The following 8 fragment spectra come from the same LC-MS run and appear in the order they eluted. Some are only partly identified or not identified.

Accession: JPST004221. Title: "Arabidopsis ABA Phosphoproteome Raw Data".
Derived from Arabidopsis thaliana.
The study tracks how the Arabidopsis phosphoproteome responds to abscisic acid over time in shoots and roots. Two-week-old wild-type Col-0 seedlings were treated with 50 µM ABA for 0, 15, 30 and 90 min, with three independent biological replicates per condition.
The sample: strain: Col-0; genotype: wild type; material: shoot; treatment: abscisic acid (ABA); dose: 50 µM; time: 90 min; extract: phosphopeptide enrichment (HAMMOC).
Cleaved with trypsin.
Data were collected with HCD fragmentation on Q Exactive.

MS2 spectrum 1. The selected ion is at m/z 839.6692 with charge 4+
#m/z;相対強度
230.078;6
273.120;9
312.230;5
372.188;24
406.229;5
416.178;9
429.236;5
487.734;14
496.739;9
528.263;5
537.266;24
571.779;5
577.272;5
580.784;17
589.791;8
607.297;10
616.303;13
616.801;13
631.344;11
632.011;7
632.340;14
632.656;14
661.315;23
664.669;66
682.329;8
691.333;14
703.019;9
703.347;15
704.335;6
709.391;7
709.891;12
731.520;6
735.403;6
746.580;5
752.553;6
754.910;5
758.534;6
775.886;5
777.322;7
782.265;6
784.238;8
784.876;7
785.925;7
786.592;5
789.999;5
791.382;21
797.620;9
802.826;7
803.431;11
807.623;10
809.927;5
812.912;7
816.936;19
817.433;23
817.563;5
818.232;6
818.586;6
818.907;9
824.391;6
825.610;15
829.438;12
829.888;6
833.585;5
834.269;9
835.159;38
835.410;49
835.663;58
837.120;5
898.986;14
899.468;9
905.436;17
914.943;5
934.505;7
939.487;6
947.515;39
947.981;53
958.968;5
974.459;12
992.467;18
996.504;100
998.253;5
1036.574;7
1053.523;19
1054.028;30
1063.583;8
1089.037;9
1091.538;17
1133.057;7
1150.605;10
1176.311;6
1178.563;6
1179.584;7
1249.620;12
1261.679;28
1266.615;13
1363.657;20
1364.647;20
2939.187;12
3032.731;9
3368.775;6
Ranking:
- KSQTSEPFSVSANPPPVVQQHLS(ph)PEALSGQK picked at isotope +1: fairly high
What each peak is: 996.504 (y18^2) | 664.669 (y18^3) | 835.663 (precursor-NH3^4 M+2) | 947.981 (y17^2) | 835.410 (precursor-NH3^4 M+1) | 947.515 (y18-H3PO4^2) | 835.159 (precursor-NH3^4) | 1054.028 (y19^2 M+1) | 372.188 (int VSAN) | 537.266 (b10-H2O^2) | 661.315 (b6) | 1363.657 (b13) | 1053.523 (y19^2) | 992.467 (b9) | 905.436 (b8) | 580.784 (b11-H2O^2) | 1091.538 (b10) | 487.734 (b9-H2O^2) | 898.986 (y17-H3PO4^2) | 616.303 (b12-H2O^2) | 616.801 (b12-NH3^2) | 1249.620 (b12) | 829.438 (y8) | 974.459 (b9-H2O) | 273.120 (int SAN) | 1089.037 (y20^2) | 496.739 (b9^2) | 818.907 (b16-H2O^2) | 682.329 (b13^2) | 589.791 (b11^2) | 1178.563 (b11)

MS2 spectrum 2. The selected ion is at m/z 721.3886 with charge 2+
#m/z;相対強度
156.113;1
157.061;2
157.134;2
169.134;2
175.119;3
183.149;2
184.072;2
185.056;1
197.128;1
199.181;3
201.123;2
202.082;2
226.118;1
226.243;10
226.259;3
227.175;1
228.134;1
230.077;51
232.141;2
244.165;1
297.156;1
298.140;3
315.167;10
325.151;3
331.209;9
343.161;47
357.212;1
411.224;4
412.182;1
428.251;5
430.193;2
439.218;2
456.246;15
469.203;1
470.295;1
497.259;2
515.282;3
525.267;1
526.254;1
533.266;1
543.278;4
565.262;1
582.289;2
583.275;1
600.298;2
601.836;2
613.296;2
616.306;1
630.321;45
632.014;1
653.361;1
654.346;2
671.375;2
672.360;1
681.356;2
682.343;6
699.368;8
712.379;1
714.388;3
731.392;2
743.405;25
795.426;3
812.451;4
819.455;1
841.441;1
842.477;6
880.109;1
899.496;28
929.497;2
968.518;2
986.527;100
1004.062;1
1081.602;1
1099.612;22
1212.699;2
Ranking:
- NN(deam)LISGVIPSDVGR: fairly high
- N(deam)NLISGVIPSDVGR: very low
The site of the modification is ambiguous.
What each peak is (first sequence): 986.527 (y10) | 230.077 (b2) | 343.161 (b3) | 630.321 (y6) | 899.496 (y9) | 743.405 (y7) | 1099.612 (y11) | 456.246 (b4) | 315.167 (a3) | 331.209 (y3) | 699.368 (b7) | 842.477 (y8) | 682.343 (b7-NH3) | 428.251 (a4) | 543.278 (b5) | 812.451 (b8) | 325.151 (b3-H2O) | 795.426 (b8-NH3) | 175.119 (y1) | 199.181 (int LI-CO) | 515.282 (a5) | 232.141 (y2) | 201.123 (int IS) | 968.518 (y10-H2O) | 671.375 (a7) | 681.356 (b7-H2O) | 1212.699 (y12) | 202.082 (a2) | 613.296 (y6-NH3) | 600.298 (b6) | 582.289 (b6-H2O) | 439.218 (b4-NH3) | 525.267 (b5-H2O) | 227.175 (int LI) | 526.254 (b5-NH3) | 583.275 (b6-NH3) | 533.266 (y5) | 1081.602 (y11-H2O) | 357.212 (int ISGV) | 712.379 (precursor-H2O^2)

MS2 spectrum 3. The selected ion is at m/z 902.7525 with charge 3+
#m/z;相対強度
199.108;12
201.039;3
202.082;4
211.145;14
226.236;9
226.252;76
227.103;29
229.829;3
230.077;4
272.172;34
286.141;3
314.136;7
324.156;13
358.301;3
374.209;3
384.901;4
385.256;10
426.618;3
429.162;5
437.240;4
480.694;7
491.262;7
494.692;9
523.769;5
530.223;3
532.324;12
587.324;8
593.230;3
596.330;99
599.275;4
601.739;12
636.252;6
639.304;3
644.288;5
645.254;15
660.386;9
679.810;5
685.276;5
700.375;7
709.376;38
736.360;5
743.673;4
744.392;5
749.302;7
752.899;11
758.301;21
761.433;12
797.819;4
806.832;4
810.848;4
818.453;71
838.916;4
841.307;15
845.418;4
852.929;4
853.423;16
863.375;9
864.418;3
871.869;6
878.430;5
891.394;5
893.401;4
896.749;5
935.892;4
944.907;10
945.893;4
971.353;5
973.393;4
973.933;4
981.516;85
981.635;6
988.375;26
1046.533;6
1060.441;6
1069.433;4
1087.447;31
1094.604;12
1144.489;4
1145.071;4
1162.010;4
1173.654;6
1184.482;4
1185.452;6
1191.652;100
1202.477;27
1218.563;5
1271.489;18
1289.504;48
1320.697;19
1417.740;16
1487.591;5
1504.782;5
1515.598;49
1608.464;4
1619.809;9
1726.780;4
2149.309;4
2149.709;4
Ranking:
- NDN(deam)SHGTNFVDSPEPIYGTQFLPR: low
- NDNSHGTN(deam)FVDSPEPIYGTQFLPR: low
The site of the modification is ambiguous.
What each peak is (first sequence): 1191.652 (y10) | 596.330 (y10^2) | 981.516 (y8) | 818.453 (y7) | 1515.598 (b14) | 1289.504 (b12) | 709.376 (y12^2) | 272.172 (y2) | 1087.447 (b10) | 227.103 (int PE) | 1202.477 (b11) | 988.375 (b9) | 758.301 (b14^2) | 1320.697 (y11) | 1271.489 (b12-H2O) | 1417.740 (y12) | 841.307 (b8) | 645.254 (b12^2) | 211.145 (int PI) | 324.156 (int PEP) | 761.433 (y6) | 199.108 (int PE-CO) | 532.324 (y4) | 1094.604 (y9) | 601.739 (b11^2) | 752.899 (y13^2) | 385.256 (y3) | 944.907 (b17^2) | 1619.809 (y14) | 863.375 (b16^2) | 494.692 (b9^2) | 660.386 (y5) | 587.324 (y10-H2O^2) | 700.375 (y12-H2O^2) | 749.302 (b14-H2O^2) | 314.136 (int SPE) | 491.262 (y8^2) | 1185.452 (b11-NH3) | 636.252 (b12-H2O^2) | 1173.654 (y10-H2O) | 896.749 (precursor-H2O^3) | 685.276 (b13-NH3^2) | 1504.782 (y13) | 429.162 (int DSPE) | 971.353 (b9-NH3) | 230.077 (b2) | 437.240 (int PEPI) | 806.832 (b15^2) | 935.892 (b17-H2O^2) | 1069.433 (b10-H2O) | 797.819 (b15-H2O^2) | 202.082 (a2) | 374.209 (int PIY) | 593.230 (b11-NH3^2)

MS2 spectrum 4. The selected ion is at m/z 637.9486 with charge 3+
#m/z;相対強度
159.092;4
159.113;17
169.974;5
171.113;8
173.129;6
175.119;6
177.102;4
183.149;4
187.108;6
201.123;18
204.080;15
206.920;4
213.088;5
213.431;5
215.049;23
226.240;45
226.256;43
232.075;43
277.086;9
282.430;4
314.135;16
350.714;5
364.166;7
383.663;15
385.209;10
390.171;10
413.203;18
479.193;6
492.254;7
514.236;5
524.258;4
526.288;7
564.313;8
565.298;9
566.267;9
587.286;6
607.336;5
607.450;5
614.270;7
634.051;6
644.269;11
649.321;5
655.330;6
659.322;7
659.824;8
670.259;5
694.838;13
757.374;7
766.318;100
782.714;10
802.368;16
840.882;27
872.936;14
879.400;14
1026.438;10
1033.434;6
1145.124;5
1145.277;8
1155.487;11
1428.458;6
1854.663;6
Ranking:
- AC(cam)PTDVLEM(ox)IPW(kyn)DGC(cam)K: fairly high
What each peak is: 766.318 (y6) | 232.075 (b2) | 840.882 (y14^2) | 413.203 (int PTDV) | 314.135 (int PTD) | 204.080 (a2) | 383.663 (y6^2) | 879.400 (y7) | 1155.487 (y9) | 644.269 (b6) | 390.171 (int LEM(ox)) | 1026.438 (y8) | 526.288 (int PTDVL) | 614.270 (y15^3) | 364.166 (y3) | 479.193 (y4) | 1033.434 (b9) | 655.330 (int PTDVLE) | 159.092 (imm(W))

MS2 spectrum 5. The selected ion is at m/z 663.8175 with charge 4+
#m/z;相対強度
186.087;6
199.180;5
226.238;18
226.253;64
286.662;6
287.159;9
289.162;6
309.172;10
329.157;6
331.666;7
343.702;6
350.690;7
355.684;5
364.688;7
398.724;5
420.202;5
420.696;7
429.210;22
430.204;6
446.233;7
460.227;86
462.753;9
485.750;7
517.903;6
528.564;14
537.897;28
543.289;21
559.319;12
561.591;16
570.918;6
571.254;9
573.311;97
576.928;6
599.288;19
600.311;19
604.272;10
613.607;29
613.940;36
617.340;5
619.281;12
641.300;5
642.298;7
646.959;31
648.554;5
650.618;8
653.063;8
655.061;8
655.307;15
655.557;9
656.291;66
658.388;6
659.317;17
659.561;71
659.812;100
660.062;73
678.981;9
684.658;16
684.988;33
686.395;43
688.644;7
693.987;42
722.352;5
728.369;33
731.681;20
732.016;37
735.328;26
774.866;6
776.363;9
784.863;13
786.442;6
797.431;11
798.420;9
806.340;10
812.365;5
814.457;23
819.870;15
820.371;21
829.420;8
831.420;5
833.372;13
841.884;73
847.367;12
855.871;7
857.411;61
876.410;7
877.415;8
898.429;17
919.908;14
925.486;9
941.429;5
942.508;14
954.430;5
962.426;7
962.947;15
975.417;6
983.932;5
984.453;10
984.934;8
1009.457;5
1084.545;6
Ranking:
- GRDTLGQEINVTC(cam)EVQQLLGNNR and a calcium ion in place of two protons (+37.947 Da), position not fixed by the fragments: fairly high
What each peak is: 659.812 (precursor-NH3^4 M+1) | 573.311 (y5) | 460.227 (y4) | 841.884 (y14^2) | 660.062 (precursor-NH3^4 M+2) | 659.561 (precursor-NH3^4) | 857.411 (b8) | 686.395 (y6) | 728.369 (b7) | 735.328 (y12^2) | 814.457 (y7) | 429.210 (b8^2) | 543.289 (b5) | 600.311 (b6) | 898.429 (y15^2) | 659.317 (precursor-H2O^4) | 962.947 (y16^2) | 942.508 (y8) | 919.908 (b16^2) | 833.372 (y14-NH3^2) | 784.863 (y13^2) | 847.367 (b15-NH3^2) | 797.431 (y7-NH3) | 806.340 (b14^2) | 287.159 (y5^2) | 925.486 (y8-NH3) | 829.420 (a8) | 420.696 (b8-NH3^2) | 855.871 (b15^2) | 364.688 (b7^2) | 485.750 (b9^2) | 186.087 (int GQ) | 289.162 (y2) | 329.157 (b3) | 1084.545 (b10) | 975.417 (b17-NH3^2) | 430.204 (b4) | 343.702 (y6^2) | 954.430 (y16-NH3^2) | 355.684 (b7-H2O^2) | 420.202 (b8-H2O^2) | 983.932 (b17^2)

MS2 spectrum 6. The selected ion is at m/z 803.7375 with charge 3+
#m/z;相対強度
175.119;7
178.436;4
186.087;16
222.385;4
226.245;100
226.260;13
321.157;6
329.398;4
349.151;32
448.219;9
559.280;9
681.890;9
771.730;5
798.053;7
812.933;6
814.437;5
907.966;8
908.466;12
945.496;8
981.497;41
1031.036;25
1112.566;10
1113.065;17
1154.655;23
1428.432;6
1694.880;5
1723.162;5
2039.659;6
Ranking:
- NAYVFW(kyn)DAFHPTEAANVIIAR: low
What each peak is: 981.497 (y17^2) | 349.151 (b3) | 1031.036 (y18^2) | 1154.655 (y11) | 1113.065 (y19^2 M+1) | 186.087 (b2) | 908.466 (y16^2 M+1) | 1112.566 (y19^2) | 448.219 (b4) | 907.966 (y16^2) | 175.119 (y1) | 812.933 (y15^2) | 321.157 (a3)

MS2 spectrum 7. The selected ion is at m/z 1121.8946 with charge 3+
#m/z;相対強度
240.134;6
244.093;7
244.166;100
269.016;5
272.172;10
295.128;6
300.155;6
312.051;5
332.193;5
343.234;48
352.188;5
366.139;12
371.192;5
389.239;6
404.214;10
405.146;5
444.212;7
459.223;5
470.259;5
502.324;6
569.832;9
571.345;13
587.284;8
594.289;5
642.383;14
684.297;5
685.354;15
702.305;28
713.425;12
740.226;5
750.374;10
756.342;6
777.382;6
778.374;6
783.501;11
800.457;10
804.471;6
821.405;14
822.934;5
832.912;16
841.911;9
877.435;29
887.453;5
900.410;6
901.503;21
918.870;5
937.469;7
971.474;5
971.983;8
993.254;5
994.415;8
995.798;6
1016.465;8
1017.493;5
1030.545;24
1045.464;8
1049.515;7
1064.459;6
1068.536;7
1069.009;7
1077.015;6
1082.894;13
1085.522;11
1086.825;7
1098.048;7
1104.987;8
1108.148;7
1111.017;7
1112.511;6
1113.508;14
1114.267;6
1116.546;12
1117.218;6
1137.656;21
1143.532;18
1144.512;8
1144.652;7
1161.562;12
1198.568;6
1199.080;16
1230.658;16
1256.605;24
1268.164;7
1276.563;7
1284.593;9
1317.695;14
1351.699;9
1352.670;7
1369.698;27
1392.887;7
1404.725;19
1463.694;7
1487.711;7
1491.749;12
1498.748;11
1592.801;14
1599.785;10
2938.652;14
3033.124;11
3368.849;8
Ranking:
- SLGSNQDPTGSVLIETTATSSSSLETSAADIVPK: high
What each peak is: 244.166 (y2) | 343.234 (y3) | 702.305 (b7) | 1369.698 (b14) | 1256.605 (b13) | 1030.545 (y10) | 901.503 (y9) | 1404.725 (y14) | 1143.532 (b12) | 1230.658 (y12) | 1317.695 (y13) | 1592.801 (y16) | 642.383 (y6) | 571.345 (y5) | 1491.749 (y15) | 713.425 (y7) | 1498.748 (b15) | 1599.785 (b16) | 800.457 (y8) | 1351.699 (b14-H2O) | 587.284 (b6) | 1352.670 (b14-NH3) | 244.093 (int QD) | 900.410 (b9) | 300.155 (int ADI) | 240.134 (b3-H2O) | 684.297 (b7-H2O) | 371.192 (int AADI) | 459.223 (b5)

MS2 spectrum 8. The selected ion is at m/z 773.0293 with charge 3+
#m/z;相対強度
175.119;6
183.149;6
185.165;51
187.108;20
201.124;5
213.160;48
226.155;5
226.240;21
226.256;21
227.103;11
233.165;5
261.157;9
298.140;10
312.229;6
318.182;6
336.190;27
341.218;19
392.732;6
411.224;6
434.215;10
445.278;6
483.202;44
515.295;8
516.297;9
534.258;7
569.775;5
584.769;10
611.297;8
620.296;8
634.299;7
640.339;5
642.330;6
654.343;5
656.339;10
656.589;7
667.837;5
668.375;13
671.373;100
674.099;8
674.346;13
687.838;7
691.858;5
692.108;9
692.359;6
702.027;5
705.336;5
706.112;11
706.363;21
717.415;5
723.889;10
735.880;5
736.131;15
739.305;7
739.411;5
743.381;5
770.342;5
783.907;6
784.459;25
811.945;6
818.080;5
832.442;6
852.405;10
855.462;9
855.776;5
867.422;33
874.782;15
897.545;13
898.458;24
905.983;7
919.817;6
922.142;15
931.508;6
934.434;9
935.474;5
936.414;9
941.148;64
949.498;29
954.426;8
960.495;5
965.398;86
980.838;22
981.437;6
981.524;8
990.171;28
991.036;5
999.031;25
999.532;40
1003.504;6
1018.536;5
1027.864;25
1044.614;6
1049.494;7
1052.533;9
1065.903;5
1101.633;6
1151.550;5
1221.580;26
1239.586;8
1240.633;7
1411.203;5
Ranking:
- SVGTADEFFLATIPESSGS(ph)PPK: low
- SVGTADEFFLATIPES(ph)SGSPPK: very low
- SVGTADEFFLATIPESS(ph)GSPPK: very low
The site of the modification is ambiguous.
What each peak is (first sequence): 965.398 (y9) | 483.202 (y9^2) | 867.422 (y9-H3PO4) | 1221.580 (b12-H2O) | 187.108 (b2) | 341.218 (y3) | 434.215 (y9-H3PO4^2) | 936.414 (b9-H2O) | 1239.586 (b12) | 954.426 (b9) | 739.305 (y7) | 1049.494 (b10-H2O) | 226.155 (y2-H2O)